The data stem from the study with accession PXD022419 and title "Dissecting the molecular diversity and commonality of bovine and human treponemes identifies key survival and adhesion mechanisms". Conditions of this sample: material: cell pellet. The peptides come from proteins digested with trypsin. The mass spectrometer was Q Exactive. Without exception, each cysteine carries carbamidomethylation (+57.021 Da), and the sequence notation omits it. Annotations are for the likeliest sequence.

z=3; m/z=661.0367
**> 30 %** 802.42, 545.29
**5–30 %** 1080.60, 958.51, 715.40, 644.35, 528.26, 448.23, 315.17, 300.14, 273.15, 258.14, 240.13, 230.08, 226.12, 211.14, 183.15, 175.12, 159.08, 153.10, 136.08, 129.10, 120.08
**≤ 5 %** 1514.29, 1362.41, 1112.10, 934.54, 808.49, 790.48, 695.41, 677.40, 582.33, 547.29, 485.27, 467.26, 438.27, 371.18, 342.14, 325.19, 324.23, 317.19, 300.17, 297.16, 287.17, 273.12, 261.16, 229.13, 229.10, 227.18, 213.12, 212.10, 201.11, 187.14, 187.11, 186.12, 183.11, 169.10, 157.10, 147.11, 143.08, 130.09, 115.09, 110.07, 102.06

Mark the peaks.
- y1+ +R, 175.12
- y3+ +AA, 317.19
- y4+ +M, 448.23
- y5+ +P, 545.29
- y5++, 273.15
- y6+ +V, 644.35
- y7+ +A, 715.40
- y8+ +S, 802.42
- y10+ +GV, 958.51
- b2+ +EK, 258.14
- b4+ +IN, 485.27
- b5+ +P, 582.33
- b6+ +L, 695.41
- b7+ +I, 808.49
- b11+, 1080.60
- y2-NH3+, 229.13
- y3-NH3+, 300.17
- y5-NH3+, 528.26
- b2-H2O+, 240.13
- b4-H2O+, 467.26
- b6-H2O+, 677.40
- b7-H2O+, 790.48
- b9-H2O+, 934.54
- a1+, 102.06
- internal AA-CO, 115.09
- internal GV-CO, 129.10
- internal AA, 143.08
- internal GV, 157.10
- internal SA, 159.08
- internal VS-H2O, 169.10
- internal PL-CO, 183.15
- internal VS, 187.11
- internal PM-CO, 201.11
- internal PL, 211.14
- internal NP, 212.10
- internal LI, 227.18
- internal PM, 229.10
- internal GSAG, 273.12
- internal PMA, 300.14
- internal SAGV, 315.17
- internal PLI, 324.23
- internal INP, 325.19
- internal PMAA, 371.18

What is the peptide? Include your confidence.
EKINPLIGSAGVSAVPMAAR
Certainty: 99%

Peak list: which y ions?
y1, y3, y4, y5, y6, y7, y8 and y10.

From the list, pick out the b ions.
b2, b4, b5, b6, b7 and b11.

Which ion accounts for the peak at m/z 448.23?
m/z 448.23 is identified as y4+, representing the last 4 residues (MAAR), charge 1+.